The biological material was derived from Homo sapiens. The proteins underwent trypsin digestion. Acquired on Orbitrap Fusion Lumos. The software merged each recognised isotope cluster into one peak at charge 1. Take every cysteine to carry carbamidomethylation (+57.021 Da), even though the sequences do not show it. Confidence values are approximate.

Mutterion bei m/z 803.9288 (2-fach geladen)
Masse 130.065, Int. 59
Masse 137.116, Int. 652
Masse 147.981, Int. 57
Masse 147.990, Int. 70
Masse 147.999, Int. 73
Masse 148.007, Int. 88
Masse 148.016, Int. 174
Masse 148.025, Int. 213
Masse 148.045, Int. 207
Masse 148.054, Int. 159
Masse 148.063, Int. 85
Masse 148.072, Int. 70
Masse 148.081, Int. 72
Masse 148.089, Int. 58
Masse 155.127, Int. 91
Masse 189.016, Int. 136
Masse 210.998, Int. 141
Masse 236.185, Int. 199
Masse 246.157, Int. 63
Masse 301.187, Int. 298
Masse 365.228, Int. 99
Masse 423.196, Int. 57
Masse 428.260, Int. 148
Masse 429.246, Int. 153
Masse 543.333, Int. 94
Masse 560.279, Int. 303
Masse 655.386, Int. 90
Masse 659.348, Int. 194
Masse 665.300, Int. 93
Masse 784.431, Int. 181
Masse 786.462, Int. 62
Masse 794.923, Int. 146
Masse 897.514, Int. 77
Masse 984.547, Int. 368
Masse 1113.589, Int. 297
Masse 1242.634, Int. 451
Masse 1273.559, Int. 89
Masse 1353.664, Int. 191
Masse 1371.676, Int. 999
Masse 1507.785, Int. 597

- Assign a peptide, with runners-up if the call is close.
  VK[+8.0142]EEESLENISSVK[+8.0142]
Match probability: 99%

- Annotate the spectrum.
  1371.68  y12
137.12  y1-H2O
1507.79  y13
1242.63  y11
984.55  y9
1113.59  y10
236.19  b2
1353.66  b12
784.43  y7
428.26  y4
794.92  precursor-H2O^2+
365.23  b3
155.13  y1
655.39  y6
897.51  y8

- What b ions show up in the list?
  b2, b3 and b12.

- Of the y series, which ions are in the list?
  y1, y4, y6, y7, y8, y9, y10, y11, y12 and y13.

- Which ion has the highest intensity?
  m/z 1371.676 = y12; the last 12 residues (EEESLENISSVK), charge 1+.